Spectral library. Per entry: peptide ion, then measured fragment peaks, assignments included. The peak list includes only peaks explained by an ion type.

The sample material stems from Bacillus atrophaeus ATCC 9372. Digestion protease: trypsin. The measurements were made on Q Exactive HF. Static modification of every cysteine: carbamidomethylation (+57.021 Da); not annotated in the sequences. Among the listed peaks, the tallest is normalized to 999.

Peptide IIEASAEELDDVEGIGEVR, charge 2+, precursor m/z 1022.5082
1088.517 ... 999 "y10"
460.253 ... 790 "y4"
1201.600 ... 766 "y11"
1459.689 ... 762 "y13"
199.180 ... 758 "a2"
1330.639 ... 730 "y12"
630.357 ... 721 "y6"
227.175 ... 606 "b2"
1617.760 ... 602 "y15"
1530.708 ... 595 "y14"
759.398 ... 563 "y7"
973.495 ... 496 "y9"
858.471 ... 464 "y8"
274.187 ... 347 "y2"
356.218 ... 311 "b3"
175.119 ... 301 "y1"
243.133 ... 242 "internal IE"
496.276 ... 206 "b5-H2O"
843.408 ... 194 "b8"
427.255 ... 150 "b4"
1799.820 ... 150 "y17-H2O"
714.366 ... 147 "b7"
314.172 ... 139 "internal IEA"
514.293 ... 138 "b5"
288.116 ... 124 "internal EAS"
270.110 ... 118 "internal EAS-H2O"
403.227 ... 113 "y3"
Certainty: confident, 99%

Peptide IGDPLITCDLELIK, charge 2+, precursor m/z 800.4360
991.512 ... 999 "y8"
1104.593 ... 570 "y9"
211.144 ... 536 "internal PL"
183.149 ... 471 "internal PL-CO"
496.276 ... 360 "b5"
129.102 ... 311 "y1-H2O"
286.138 ... 264 "b3"
890.467 ... 264 "y7"
324.227 ... 260 "internal PLI"
609.359 ... 214 "b6"
657.869 ... 210 "y11++"
383.189 ... 201 "b4"
1217.659 ... 200 "y10"
1314.721 ... 197 "y11"
147.112 ... 164 "y1"
326.170 ... 136 "internal DPL"
199.180 ... 127 "internal LI-CO"
615.408 ... 123 "y5"
171.112 ... 102 "b2"
373.280 ... 102 "y3"
468.280 ... 99 "a5"
130.086 ... 98 "y1-NH3"
227.175 ... 96 "internal LI"
143.118 ... 93 "a2"
215.139 ... 78 "internal IT"
213.087 ... 78 "internal DP"
243.135 ... 77 "internal LE"
502.323 ... 77 "y4"
1486.755 ... 73 "y13"
700.329 ... 72 "internal PLITCD"
471.242 ... 71 "internal DLEL"
270.108 ... 69 "internal GDP"
197.128 ... 60 "internal IT-H2O"
730.437 ... 59 "y6"
355.198 ... 59 "a4"
Certainty: confident, 99%

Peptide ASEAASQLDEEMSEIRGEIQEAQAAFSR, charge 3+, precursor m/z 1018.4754
1312.605 ... 999 "y23++"
1148.536 ... 786 "y20++"
1205.071 ... 763 "y21++"
1348.130 ... 426 "y24++"
288.118 ... 361 "b3"
270.107 ... 350 "b3-H2O"
1091.024 ... 338 "y19++"
359.156 ... 273 "b4"
1269.107 ... 264 "y22++"
341.144 ... 233 "b4-H2O"
1383.661 ... 227 "y25++"
1026.490 ... 208 "y18++"
961.965 ... 205 "y17++"
1260.583 ... 198 "y22-NH3++"
430.191 ... 165 "b5"
788.404 ... 157 "y14++"
1339.609 ... 155 "y24-NH3++"
1306.629 ... 135 "y12"
412.181 ... 110 "b5-H2O"
1249.622 ... 105 "y11"
731.867 ... 105 "y13++"
750.380 ... 103 "y7"
1082.518 ... 102 "y19-NH3++"
1120.556 ... 101 "y10"
879.420 ... 89 "y8"
216.096 ... 83 "internal SQ"
852.929 ... 76 "y15++"
1339.114 ... 70 "y24-H2O++"
499.213 ... 65 "b6-H2O"
331.162 ... 59 "a4"
409.219 ... 57 "y3"
Certainty: confident, 99%